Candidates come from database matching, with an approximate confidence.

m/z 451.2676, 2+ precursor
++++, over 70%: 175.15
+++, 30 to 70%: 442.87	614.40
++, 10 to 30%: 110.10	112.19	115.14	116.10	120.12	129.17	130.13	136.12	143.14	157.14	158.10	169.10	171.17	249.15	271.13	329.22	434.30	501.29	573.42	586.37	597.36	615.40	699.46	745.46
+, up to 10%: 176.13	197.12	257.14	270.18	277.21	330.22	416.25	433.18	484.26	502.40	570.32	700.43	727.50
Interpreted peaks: 175.15: y1 +R, 502.40: y4 +TLL, 573.42: y5 +A, 745.46: y7 +GD, 329.22: b3 +RGD, 501.29: b5 +AT, 614.40: b6 +L, 727.50: b7 +L, 157.14: y1-H2O, 158.10: y1-NH3, 270.18: y2-H2O, 197.12: b2-NH3, 484.26: b5-NH3, 597.36: b6-NH3, 129.17: a1, 586.37: a6, 699.46: a7, 615.40: b6 iso1
Top hit: RGDATLLR - very strong
Modified residues: none | Calculated monoisotopic mass: 900.5141 Da | Bonds covered: 6 of 7 | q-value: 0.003 | Protein's organism: Trypanosoma brucei | Precursor neutral mass: 900.521 Da | Specificity: one end was not made by the enzyme | Order not fixed by the main ion series: G2-D3

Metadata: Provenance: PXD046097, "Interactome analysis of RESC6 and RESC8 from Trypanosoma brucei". Source organism: Trypanosoma brucei. Recorded for this sample: strain: procyclic form 29-13; material: mitochondrial extract; extract: streptavidin pulldown of biotinylated proteins; genotype: RESC8-TurboID, RESC14 RNAi. The enzyme used for digestion was trypsin. Fragment spectra were generated by HCD and measured on Orbitrap Fusion Lumos. MS2 resolution: low (0.5 m/z tolerance).